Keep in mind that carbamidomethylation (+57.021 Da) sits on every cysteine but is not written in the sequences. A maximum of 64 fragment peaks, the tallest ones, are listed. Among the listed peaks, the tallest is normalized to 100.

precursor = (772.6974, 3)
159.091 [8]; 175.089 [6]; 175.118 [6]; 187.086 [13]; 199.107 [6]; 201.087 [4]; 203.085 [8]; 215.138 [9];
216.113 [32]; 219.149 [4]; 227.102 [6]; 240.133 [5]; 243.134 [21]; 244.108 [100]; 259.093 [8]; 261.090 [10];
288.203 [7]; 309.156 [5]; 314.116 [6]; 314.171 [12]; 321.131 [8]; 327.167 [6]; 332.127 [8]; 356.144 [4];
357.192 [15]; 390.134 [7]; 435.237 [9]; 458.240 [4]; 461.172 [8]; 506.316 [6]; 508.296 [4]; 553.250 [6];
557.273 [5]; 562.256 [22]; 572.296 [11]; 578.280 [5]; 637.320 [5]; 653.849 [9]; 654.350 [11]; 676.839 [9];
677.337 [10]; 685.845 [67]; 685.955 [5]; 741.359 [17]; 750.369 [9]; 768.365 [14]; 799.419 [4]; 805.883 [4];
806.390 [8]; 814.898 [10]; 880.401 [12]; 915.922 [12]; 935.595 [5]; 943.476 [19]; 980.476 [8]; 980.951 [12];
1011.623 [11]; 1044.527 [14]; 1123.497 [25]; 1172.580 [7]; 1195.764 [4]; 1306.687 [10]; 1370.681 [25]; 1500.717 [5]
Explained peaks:
mz,ion
244.11,b2
685.85,y12²⁺
216.11,a2
1370.68,y12
243.13,LE internal
943.48,y8
741.36,y13-H2O²⁺
357.19,b3
1044.53,y9
915.92,y16²⁺
880.40,y15²⁺
314.17,LEA internal
572.30,y4
654.35,y12-CH4SO²⁺ iso1
1306.69,y12-CH4SO
814.90,y14²⁺
261.09,ME internal
677.34,y12-NH3²⁺
435.24,y3
676.84,y12-H2O²⁺
750.37,y13²⁺
215.14,LE-CO internal
653.85,y12-CH4SO²⁺
203.09,AM internal
159.09,immonium W
259.09,EE internal
332.13,EAM internal
806.39,y14-H2O²⁺ iso1
461.17,EAME internal
288.20,y2
1172.58,y10
390.13,MEE internal
327.17,PTQ internal
314.12,EAM-H2O internal
175.09,AM-CO internal
199.11,PT internal
175.12,y1
227.10,EP internal
557.27,b5
309.16,PTQ-H2O internal
637.32,y11²⁺
578.28,y10-NH3²⁺
805.88,y14-H2O²⁺
356.14,EEP internal
201.09,EA internal
508.30,y4-CH4SO
799.42,y6
Proposed sequence: GWLEAMEEPTQTGSNLHM[+15.9949]LR (almost certain)
Modifications: oxidation on M18
Matched intensity: 79%
Protein: Cullin-associated NEDD8-dissociated protein 2 (CAND2, O75155)
Protein positions: 412-431
Protein's organism: Homo sapiens

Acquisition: Biological source: Homo sapiens. Recorded on Q Exactive.